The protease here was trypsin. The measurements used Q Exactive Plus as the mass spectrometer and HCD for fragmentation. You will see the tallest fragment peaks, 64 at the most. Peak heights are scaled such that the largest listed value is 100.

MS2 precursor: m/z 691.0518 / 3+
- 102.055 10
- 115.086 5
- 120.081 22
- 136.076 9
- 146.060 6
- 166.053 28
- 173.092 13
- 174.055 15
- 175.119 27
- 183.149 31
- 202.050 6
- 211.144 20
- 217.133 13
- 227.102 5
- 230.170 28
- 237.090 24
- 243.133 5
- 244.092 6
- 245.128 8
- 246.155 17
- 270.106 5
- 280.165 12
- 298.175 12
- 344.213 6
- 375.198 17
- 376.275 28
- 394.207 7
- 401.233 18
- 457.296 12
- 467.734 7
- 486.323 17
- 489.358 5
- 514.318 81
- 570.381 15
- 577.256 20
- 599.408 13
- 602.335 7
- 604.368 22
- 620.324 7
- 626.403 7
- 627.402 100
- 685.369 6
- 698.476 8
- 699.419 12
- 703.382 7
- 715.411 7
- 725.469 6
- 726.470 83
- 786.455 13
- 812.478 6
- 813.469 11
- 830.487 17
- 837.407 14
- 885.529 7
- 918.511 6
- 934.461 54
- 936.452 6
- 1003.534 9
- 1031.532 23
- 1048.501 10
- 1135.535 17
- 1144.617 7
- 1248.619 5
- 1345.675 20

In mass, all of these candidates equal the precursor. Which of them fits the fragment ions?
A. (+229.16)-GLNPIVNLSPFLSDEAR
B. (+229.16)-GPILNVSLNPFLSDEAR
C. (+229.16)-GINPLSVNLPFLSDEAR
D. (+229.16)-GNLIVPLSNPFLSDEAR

D, which is (+229.16)-GNLIVPLSNPFLSDEAR. Matched b and y ions stand at 9 for A, 9 for B, 8 for C and 15 for D.

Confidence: firm, 99%
Fragment assignments: 102.055 [immonium E], 120.081 [immonium F], 175.119 [y1], 183.149 [PL-28 internal], 211.144 [PL internal], 217.133 [PF-28 internal], 230.170 [cleaved tag], 245.128 [PF internal], 246.155 [y2], 280.165 [PLS-18 internal], 298.175 [PLS internal], 375.198 [y3], 401.233 [b2], 467.734 [y8^2+], 486.323 [a3], 514.318 [b3], 577.256 [y5], 599.408 [a4], 627.402 [b4], 685.369 [prec-17^3+], 698.476 [a5], 726.470 [b5], 837.407 [y7], 934.461 [y8], 1048.501 [y9], 1135.535 [y10], 1248.619 [y11], 1345.675 [y12]